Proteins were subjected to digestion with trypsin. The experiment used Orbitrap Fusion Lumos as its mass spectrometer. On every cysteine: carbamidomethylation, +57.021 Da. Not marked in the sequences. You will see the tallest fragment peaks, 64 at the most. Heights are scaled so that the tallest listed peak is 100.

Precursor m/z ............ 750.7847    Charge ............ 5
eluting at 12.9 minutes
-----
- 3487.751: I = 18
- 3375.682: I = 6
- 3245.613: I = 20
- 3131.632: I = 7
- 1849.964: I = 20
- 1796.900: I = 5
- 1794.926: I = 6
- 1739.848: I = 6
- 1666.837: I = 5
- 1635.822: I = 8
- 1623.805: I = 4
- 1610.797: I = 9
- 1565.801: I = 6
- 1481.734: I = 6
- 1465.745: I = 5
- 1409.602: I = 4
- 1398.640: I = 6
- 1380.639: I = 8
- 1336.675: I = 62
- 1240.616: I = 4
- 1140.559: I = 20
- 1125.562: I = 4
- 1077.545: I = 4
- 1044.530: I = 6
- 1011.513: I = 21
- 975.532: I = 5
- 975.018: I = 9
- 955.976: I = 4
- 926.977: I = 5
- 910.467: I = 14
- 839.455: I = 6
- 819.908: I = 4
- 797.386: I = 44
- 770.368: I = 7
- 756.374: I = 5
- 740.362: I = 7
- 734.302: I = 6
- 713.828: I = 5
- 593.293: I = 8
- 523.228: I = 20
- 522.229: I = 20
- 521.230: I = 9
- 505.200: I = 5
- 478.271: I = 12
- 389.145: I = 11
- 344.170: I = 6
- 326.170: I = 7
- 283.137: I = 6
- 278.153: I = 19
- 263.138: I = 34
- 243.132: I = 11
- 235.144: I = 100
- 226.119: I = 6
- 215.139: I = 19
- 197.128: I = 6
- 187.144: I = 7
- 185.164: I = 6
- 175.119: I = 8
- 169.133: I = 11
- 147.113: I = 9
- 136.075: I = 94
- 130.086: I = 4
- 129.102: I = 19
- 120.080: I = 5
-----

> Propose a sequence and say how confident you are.
YVLEDGPEEDRKEQIVTIGNKPVETIGFDSIMK
Estimated probability: 99%

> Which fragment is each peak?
{"y1 +K": 147.11, "y2 +M": 278.15, "y4 +SI": 478.27, "y5 +D": 593.29, "y6 +F": 740.36, "y7 +G": 797.39, "y8 +I": 910.47, "y9 +T": 1011.51, "y10 +E": 1140.56, "y12 +PV": 1336.68, "y15 +GNK": 1635.82, "y17 +TI": 1849.96, "y18(2+) +V": 975.02, "y28(2+)": 1565.80, "y29 +D": 3245.61, "y30(3+) +E": 1125.56, "y31 +L": 3487.75, "b2 +YV": 263.14, "y1-H2O": 129.10, "y1-NH3": 130.09, "b19-H2O(2+)": 1077.55, "a2": 235.14, "internal PV-CO": 169.13, "internal TI-CO": 187.14, "internal PV": 197.13, "internal TI": 215.14, "internal LE": 243.13, "internal PVE": 326.17, "immonium F": 120.08, "immonium Y": 136.08}

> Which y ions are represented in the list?
y1, y2, y4, y5, y6, y7, y8, y9, y10, y12, y15, y17, y18, y28, y29, y30 and y31.